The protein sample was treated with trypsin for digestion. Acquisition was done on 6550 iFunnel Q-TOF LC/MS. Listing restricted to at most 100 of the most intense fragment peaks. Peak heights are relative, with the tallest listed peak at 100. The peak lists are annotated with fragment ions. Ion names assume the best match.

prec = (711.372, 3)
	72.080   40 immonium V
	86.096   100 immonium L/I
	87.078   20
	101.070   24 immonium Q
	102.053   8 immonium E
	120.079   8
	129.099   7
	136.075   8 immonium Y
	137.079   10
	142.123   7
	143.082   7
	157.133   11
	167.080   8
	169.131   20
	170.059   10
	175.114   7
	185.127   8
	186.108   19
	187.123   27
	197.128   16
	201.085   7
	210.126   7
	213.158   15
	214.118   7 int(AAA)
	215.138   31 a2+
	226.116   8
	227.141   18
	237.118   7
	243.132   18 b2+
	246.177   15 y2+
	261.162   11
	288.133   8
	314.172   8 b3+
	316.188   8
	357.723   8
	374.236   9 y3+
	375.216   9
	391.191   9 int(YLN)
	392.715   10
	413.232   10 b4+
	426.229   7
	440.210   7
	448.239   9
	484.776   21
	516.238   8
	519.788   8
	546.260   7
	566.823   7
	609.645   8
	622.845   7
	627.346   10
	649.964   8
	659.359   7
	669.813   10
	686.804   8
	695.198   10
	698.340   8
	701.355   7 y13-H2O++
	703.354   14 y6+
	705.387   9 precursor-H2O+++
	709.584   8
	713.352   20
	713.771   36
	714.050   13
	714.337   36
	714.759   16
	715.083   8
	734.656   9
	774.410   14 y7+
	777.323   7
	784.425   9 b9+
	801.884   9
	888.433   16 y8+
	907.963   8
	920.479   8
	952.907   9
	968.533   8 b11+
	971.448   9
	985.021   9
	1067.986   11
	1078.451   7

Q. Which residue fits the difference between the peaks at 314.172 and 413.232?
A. The distance between the peaks is 99.060, which fits the residue mass of valine (V), 99.068.

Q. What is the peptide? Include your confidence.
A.
1. IEAVTGAAALAYLNAAEEQVK (near certain)

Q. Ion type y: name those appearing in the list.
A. y2, y3, y6, y7 and y8.

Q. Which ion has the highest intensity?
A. m/z 86.096 is labelled immonium L/I, which refers to the immonium ion of leucine or isoleucine.

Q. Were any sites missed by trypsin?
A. None.